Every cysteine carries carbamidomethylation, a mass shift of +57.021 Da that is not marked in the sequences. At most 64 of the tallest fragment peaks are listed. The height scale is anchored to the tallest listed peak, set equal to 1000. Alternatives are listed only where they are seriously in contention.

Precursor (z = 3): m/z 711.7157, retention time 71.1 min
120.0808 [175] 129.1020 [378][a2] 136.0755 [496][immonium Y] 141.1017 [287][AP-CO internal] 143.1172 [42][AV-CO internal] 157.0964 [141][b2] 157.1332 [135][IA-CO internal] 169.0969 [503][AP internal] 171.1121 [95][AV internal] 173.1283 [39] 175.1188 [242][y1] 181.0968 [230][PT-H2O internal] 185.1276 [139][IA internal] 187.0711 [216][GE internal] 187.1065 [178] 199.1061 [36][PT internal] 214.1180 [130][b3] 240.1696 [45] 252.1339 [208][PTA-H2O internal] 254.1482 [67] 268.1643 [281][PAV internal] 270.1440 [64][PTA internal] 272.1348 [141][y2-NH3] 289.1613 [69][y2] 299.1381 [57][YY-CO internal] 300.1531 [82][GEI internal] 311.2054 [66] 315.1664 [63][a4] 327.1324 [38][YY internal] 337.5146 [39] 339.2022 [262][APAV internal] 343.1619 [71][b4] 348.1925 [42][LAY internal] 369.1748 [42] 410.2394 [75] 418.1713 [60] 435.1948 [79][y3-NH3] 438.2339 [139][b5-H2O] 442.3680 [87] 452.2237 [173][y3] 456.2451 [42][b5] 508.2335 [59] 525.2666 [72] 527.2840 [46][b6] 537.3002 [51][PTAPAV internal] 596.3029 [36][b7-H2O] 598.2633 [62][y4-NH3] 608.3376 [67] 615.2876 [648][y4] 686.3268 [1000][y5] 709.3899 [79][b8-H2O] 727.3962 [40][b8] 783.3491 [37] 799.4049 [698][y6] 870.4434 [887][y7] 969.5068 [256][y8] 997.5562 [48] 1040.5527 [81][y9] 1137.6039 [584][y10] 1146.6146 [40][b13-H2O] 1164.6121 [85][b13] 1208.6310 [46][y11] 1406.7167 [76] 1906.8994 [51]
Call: GVGEIASIPTAPAVALAYYNR
Probability: 99%
Close rivals: nothing close
Mods: none; Chemical formula: C97H153N25O29; Monoisotopic mass: 2132.1266 Da; Mass error: -0.6 ppm; Backbone bonds with an ion: 17 of 20; Order taken from the database: G1-V2, S7-I8, P9-T10

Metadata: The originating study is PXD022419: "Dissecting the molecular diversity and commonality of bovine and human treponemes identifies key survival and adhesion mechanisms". Cell pellets lysed in SDS/DTT with heating and sonication, FASP digestion with trypsin, desalted; nanoLC on a 50 cm C18 column with a 90 min gradient; Q Exactive data-dependent top-10 HCD. Conditions of this sample: material: cell pellet. The proteins had been digested by trypsin. These spectra were measured on Q Exactive.